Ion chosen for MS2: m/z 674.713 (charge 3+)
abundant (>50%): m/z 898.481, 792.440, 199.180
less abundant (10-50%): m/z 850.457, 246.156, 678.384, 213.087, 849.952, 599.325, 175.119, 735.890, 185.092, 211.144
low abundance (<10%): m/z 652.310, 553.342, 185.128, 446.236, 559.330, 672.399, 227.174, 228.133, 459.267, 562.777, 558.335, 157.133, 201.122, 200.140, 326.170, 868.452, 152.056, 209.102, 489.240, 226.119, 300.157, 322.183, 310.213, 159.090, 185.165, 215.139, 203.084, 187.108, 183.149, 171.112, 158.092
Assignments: 175.119 y1 +R; 246.156 y2 +A; 446.236 y4 +AE; 672.399 y6 +LL; 678.384 y12++; 735.890 y13++ +D; 792.440 y14++ +L; 849.952 y15++ +D; 898.481 y16++ +P; 599.325 y16+++; 227.174 b2 +LL; 158.092 y1-NH3; 199.180 a2; 157.133 int(AL-CO); 183.149 int(LP-CO); 185.092 int(PD-CO); 185.128 int(AL); 211.144 int(LP); 213.087 int(PD); 300.157 int(LDA); 326.170 int(LPD); 850.457 y15++ isotope
Leading candidate: LLPDLDALLRDDLLAEAR [very strong, 99%]
Chemical formula: C89H152N24O29
Calculated mass: 2021.1157 Da
Explained intensity: 85%
Bond coverage: 9 of 17
Protein: DNA 3'-5' helicase (SPO3873, Q5LLP9)
Organism: Ruegeria pomeroyi
Precursor neutral mass: 2021.117 Da

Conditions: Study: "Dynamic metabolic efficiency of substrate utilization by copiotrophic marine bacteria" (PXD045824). Organisms in this study: Alteromonas macleodii and Ruegeria pomeroyi DSS-3. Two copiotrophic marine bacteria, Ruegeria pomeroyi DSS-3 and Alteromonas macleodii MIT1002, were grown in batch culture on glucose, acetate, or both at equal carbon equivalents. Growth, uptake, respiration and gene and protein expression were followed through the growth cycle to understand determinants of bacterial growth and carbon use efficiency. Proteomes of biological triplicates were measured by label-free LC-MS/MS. Sample conditions: strain: DSS-3; material: cells; medium: acetate. Peptides were generated by digestion with trypsin. The mass spectrometer was Orbitrap Fusion.